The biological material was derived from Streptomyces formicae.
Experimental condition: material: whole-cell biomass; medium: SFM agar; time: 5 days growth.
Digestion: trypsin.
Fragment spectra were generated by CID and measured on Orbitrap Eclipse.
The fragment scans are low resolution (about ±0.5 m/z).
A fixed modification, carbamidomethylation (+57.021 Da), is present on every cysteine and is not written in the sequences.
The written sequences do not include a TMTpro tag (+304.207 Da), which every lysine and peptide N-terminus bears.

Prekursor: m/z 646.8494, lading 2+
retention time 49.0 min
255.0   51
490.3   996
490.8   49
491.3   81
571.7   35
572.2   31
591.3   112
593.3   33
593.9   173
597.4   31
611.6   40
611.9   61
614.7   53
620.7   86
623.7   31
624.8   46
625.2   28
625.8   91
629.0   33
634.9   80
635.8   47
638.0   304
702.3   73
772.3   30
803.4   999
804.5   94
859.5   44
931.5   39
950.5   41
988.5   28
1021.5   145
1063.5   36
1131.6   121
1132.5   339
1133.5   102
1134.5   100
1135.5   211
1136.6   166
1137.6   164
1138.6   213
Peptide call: GTQPDFAPR
P(correct): 0.99
PTMs: only the fixed ones
Formula: C51[13C]7H90N14[15N]2O17
Theoretical neutral mass: 1291.6845 Da
Share of listed intensity explained: 52%
Bond coverage: 5 of 8
Protein match: Putative transcriptional regulator of N-Acetylglucosamine utilization, GntR family (KY5_0695c, A0A291Q2G1)
Location: 5-13
Measured neutral mass: 1291.684 Da
Order taken from the database: T2-Q3, P4-D5, P8-R9
Annotation: y4 490.3, b3 591.3, precursor-H2O++ 638.0, y6 702.3, b5 803.4, b5 M+1 804.5, y8 931.5, b6 950.5, b7 1021.5